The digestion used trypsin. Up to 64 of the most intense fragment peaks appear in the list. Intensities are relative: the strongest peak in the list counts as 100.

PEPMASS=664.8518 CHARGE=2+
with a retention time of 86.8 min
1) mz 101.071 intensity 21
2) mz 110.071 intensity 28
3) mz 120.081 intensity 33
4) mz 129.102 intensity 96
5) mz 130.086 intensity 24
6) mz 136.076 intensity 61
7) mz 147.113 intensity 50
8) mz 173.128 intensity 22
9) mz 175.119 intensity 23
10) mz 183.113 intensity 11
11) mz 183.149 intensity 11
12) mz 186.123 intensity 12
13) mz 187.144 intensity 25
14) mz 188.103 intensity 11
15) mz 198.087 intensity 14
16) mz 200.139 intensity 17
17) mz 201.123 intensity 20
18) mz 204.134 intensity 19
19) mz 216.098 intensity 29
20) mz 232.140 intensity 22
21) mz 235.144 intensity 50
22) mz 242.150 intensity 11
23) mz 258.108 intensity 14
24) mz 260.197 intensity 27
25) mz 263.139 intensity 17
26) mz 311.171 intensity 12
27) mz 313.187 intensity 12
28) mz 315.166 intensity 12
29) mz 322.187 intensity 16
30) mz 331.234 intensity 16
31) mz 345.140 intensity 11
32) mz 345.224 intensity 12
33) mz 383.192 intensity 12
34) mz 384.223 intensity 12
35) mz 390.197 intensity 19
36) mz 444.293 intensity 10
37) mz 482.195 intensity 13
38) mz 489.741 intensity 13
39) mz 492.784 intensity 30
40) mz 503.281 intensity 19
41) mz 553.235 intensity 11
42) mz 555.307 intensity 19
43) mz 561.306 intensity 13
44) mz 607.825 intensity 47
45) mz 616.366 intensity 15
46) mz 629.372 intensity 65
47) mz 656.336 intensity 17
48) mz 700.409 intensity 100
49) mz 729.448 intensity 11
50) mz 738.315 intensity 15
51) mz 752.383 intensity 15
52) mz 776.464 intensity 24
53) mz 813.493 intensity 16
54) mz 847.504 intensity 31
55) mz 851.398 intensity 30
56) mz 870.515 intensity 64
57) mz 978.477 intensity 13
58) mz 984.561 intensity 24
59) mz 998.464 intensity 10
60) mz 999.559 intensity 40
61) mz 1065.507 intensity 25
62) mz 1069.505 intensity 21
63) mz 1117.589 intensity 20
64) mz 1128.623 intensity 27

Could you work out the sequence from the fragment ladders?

Taking the precursor at m/z 664.8518 with its charge of 2+, we get a neutral mass of 1327.689 Da.

For the y series, read from the C-terminus and start from water plus a proton (19.018):
y1 147.113: +128.095 = K
y2 260.197: +113.084 = L/I
y3 331.234: +71.037 = A
y 776.464: +445.230 = a stretch that the mass alone does not identify
y 847.504: +71.040 = A
y 984.561: +137.057 = H
Spacing between the final y ion and MH+: 344.14 = a stretch that the mass alone does not identify

The b series is read from the N-terminus and starts from a proton (1.007):
b2 216.098: +215.091 = a gap (could be N + T, or Q + S, in either order)
b3 345.140: +129.042 = E
b4 482.195: +137.055 = H
b5 553.235: +71.040 = A
b7 738.315: +185.080 = a gap (could be A + N, or G + Q, in either order)
b8 851.398: +113.083 = L/I
b9 998.464: +147.066 = F
b10 1069.505: +71.041 = A
Beyond the last b ion, up to the whole peptide (MH+, less water): 241.18 = a gap (could be K + L/I, in either order)

What the steps support is [gap 215.091]EHA[gap 185.080]LFALK; they leave the rest open. Mass does not tell L from I, so L stands for either.

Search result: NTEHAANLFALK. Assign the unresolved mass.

215.091: NT, 215.091 by calculation
185.080: AN, 185.080 by calculation
Whole peptide: calculated 1327.688 Da, measured 1327.689.

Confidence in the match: confident, 99%
Peaks accounted for:
110.071 imm(H)
120.081 imm(F)
129.102 y1-H2O
130.086 y1-NH3
147.113 y1
188.103 a2
198.087 b2-H2O
216.098 b2
260.197 y2
331.234 y3
345.140 b3
482.195 b4
492.784 y9^2+
553.235 b5
607.825 y11^2+
656.336 precursor-NH3^2+
738.315 b7
776.464 y7
847.504 y8
851.398 b8
984.561 y9
998.464 b9
1069.505 b10